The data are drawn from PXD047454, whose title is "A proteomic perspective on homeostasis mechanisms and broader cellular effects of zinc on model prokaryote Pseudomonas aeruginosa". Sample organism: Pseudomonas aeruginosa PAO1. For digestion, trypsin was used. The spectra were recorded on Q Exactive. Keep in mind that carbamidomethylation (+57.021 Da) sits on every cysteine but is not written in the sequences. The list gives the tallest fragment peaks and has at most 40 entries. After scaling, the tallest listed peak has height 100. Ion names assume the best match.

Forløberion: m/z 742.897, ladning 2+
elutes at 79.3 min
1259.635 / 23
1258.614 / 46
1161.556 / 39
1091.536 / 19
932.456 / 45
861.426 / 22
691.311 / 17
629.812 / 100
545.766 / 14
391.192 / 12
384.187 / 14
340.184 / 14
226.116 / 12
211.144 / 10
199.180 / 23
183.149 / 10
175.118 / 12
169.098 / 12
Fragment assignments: y1 +R at 175.118, y3 +SE at 391.192, y5 +YH at 691.311, y8 +GLA at 932.456, y10++ +GT at 545.766, y11 +A at 1161.556, y12 +P at 1258.614, y12++ at 629.812, a2 at 199.180, internal PA at 169.098, internal IP-CO at 183.149, internal IP at 211.144, internal PAG at 226.116, internal PAGTG at 384.187
Top hit: LIPAGTGLAYHSER
Match confidence: firm, 99%
Modifications: none; Formula: C66H105N19O20; Calculated monoisotopic mass: 1483.7783 Da; Matched intensity: 83%; Bond coverage: 7 of 13; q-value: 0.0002; Precursor neutral mass: 1483.779 Da; Order not shown by the fragments: G5-T6, G7-A9, Y10-H11, S12-E13